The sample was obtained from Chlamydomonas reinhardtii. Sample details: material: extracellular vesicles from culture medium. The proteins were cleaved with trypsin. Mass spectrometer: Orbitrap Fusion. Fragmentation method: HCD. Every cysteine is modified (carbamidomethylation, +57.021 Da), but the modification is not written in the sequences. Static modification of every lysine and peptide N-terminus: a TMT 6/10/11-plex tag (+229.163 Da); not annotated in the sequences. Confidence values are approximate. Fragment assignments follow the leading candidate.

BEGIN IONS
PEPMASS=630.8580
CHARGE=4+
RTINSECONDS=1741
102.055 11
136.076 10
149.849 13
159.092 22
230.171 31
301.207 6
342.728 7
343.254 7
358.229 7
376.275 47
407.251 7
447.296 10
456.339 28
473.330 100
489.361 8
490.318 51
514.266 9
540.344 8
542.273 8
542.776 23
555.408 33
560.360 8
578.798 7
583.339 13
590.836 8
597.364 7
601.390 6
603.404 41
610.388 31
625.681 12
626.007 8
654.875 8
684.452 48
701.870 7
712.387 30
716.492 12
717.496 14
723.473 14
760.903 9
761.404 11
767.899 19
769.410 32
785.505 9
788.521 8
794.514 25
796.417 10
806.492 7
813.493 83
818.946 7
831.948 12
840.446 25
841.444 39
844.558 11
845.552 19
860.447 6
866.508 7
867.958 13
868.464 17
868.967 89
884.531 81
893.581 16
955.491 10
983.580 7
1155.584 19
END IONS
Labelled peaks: 376.28 y1 | 473.33 y2 | 610.39 y3 | 723.47 y4 | 794.51 y5 | 893.58 y6 | 447.30 y6(2+) | 540.34 y8(2+) | 597.36 y9(2+) | 654.88 y10(2+) | 712.39 y11(2+) | 769.41 y12(2+) | 818.95 y13(2+) | 343.25 b1 | 456.34 b2 | 555.41 b3 | 684.45 b4 | 813.49 b5 | 884.53 b6 | 760.90 y12-17(2+) | 866.51 b6-18 | 102.06 immonium E | 230.17 intact tag | 761.40 y12-17(2+)+i
Plausible peptides:
- LIVEEAVNDDNSVVALHPK, 99%
Elemental formula: C106[13C]8H188N26[15N]2O35 | Calculated monoisotopic mass: 2519.4001 Da | Precursor error: +1.1 ppm | Bond coverage: 17 of 18 | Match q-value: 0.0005 | Species: Chlamydomonas reinhardtii | Neutral mass: 2519.403 Da | Residues the ladder does not order: S12-V13